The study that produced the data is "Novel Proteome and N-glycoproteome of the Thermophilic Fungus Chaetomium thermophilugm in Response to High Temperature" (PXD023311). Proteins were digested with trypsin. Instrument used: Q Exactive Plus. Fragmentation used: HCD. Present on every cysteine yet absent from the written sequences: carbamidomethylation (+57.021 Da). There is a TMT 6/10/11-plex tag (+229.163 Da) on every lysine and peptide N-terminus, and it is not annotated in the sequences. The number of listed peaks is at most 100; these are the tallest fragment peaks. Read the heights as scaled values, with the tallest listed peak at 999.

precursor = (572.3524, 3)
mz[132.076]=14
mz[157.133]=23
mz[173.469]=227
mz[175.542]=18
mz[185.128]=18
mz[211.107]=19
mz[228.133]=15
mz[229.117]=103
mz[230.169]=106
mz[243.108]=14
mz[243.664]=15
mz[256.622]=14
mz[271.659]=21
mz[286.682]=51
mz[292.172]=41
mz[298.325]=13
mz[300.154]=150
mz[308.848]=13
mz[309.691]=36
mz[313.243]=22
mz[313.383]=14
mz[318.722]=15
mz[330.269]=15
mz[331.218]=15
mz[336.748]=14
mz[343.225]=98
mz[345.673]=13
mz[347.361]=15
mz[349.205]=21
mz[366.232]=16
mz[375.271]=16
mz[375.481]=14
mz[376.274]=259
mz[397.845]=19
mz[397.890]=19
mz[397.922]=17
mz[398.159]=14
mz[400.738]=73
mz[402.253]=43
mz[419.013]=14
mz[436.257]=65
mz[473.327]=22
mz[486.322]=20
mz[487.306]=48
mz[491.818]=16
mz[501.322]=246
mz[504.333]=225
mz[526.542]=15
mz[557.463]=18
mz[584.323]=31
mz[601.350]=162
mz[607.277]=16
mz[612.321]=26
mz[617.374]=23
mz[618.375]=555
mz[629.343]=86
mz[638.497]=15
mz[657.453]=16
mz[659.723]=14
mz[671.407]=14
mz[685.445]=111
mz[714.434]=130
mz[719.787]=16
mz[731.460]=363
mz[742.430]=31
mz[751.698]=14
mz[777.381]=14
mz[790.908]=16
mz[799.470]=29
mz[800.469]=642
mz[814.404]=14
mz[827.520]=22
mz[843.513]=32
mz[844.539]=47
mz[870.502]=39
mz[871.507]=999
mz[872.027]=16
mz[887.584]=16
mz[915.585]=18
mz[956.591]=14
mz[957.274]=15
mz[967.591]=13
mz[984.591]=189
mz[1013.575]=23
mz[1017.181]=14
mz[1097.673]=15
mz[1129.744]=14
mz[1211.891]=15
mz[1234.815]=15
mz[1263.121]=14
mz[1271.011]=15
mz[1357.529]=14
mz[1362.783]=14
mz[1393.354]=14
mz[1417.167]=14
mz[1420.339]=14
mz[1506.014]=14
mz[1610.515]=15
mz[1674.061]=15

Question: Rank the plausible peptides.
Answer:
* TAVALDAILNQK (very high)

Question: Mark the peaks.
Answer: 157.133: internal AL-CO | 185.128: internal AL | 228.133: internal LN | 229.117: internal LD | 230.169: whole tag | 243.108: internal NQ | 300.154: internal ALD | 309.691: y3^2 | 331.218: b1 | 366.232: y4^2 | 376.274: y1 | 402.253: b2 | 473.327: a3 | 486.322: y2-H2O | 487.306: y2-NH3 | 501.322: b3 | 504.333: y2 | 601.350: y3-NH3 | 618.375: y3 | 657.453: a5 | 685.445: b5 | 714.434: y4-NH3 | 731.460: y4 | 800.469: b6 | 827.520: y5-NH3 | 843.513: a7 | 844.539: y5 | 871.507: b7 | 915.585: y6 | 956.591: a8 | 984.591: b8 | 1013.575: y7-NH3 | 1097.673: b9

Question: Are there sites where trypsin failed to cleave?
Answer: Missed cleavages: none.